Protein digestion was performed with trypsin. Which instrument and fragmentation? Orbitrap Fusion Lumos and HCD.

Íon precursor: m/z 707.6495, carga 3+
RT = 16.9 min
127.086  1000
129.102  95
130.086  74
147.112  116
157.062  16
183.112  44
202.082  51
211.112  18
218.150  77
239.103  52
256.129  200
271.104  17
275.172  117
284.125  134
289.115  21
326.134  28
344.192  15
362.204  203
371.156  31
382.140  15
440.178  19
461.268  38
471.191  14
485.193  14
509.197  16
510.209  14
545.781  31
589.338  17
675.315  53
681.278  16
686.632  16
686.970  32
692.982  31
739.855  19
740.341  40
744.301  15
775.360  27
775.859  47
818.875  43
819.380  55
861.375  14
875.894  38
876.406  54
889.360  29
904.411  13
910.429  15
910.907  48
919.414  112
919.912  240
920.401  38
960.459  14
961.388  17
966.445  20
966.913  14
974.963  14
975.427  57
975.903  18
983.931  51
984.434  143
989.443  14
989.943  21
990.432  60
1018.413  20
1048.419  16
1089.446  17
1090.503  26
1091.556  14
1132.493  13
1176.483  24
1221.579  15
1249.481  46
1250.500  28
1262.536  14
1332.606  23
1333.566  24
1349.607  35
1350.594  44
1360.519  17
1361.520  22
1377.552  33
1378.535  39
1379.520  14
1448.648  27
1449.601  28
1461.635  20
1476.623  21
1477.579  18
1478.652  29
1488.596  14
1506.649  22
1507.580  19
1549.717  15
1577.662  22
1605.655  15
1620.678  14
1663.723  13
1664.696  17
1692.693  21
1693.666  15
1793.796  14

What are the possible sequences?
(+57.02)-PESNSAEGSDRSEEQVSGAK, probability 85%

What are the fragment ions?
127.086 [a1], 129.102 [y1-H2O], 130.086 [y1-NH3], 147.112 [y1], 202.082 [int SN], 218.150 [y2], 256.129 [a2], 271.104 [int SNS-H2O], 275.172 [y3], 284.125 [b2], 289.115 [int SNS], 344.192 [y4-H2O], 362.204 [y4], 371.156 [b3], 461.268 [y5], 485.193 [b4], 545.781 [y10 2+], 589.338 [y6], 675.315 [y13 2+], 775.360 [y15 2+], 775.859 [y15 2+ M+1], 818.875 [y16 2+], 819.380 [y16 2+ M+1], 875.894 [y17 2+], 910.907 [y18-NH3 2+], 919.414 [y18 2+], 919.912 [y18 2+ M+1], 975.427 [y19-NH3 2+], 983.931 [y19 2+], 1332.606 [y13-NH3], 1349.607 [y13], 1461.635 [y14-NH3], 1478.652 [y14], 1549.717 [y15]